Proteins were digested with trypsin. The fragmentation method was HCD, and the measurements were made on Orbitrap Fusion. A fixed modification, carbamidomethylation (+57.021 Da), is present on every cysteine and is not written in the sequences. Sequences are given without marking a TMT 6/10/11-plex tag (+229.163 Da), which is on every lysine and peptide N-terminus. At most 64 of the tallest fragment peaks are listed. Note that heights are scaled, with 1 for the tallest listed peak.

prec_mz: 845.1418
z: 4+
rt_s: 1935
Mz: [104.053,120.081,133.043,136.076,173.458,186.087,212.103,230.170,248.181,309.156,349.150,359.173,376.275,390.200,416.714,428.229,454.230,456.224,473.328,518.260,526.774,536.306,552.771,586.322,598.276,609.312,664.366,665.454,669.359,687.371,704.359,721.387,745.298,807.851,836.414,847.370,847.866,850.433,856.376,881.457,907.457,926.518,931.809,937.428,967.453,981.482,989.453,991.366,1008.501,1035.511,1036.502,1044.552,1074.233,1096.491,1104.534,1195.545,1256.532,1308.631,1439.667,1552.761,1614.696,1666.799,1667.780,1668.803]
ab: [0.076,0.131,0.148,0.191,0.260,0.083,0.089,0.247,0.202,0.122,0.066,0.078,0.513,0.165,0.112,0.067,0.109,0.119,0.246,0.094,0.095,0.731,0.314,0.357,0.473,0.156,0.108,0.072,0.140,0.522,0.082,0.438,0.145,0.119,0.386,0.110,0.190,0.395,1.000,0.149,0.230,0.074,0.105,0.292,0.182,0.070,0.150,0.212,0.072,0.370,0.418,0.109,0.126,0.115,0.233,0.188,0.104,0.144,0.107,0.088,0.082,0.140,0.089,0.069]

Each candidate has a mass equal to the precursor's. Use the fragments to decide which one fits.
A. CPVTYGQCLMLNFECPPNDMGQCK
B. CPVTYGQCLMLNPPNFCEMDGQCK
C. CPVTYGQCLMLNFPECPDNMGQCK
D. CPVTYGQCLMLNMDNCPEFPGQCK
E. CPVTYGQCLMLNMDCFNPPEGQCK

Option B. How many b and y ions match? 17 for A, 22 for B, 16 for C, 16 for D and 17 for E.

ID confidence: very strong
Ions assigned: 104.05 -> immonium M, 120.08 -> immonium F, 133.04 -> immonium C(cam), 136.08 -> immonium Y, 186.09 -> internal-GQ, 212.10 -> internal-NP, 230.17 -> intact tag, 309.16 -> internal-NPP, 349.15 -> internal-YGQ, 359.17 -> internal-MLN, 376.28 -> y1, 390.20 -> b1, 456.22 -> internal-PPNF, 518.26 -> internal-PVTYG, 536.31 -> y2, 586.32 -> b3, 664.37 -> y3, 669.36 -> b4-18, 687.37 -> b4, 704.36 -> y4-17, 721.39 -> y4, 745.30 -> internal-PPNFCE, 807.85 -> y11^2+, 836.41 -> y5, 847.37 -> y12-18^2+, 847.87 -> y12-17^2+, 850.43 -> b5, 856.38 -> y12^2+, 907.46 -> b6, 967.45 -> y6, 1035.51 -> b7, 1096.49 -> y7, 1195.55 -> b8, 1256.53 -> y8, 1308.63 -> b9, 1439.67 -> b10, 1552.76 -> b11, 1614.70 -> y11, 1666.80 -> b12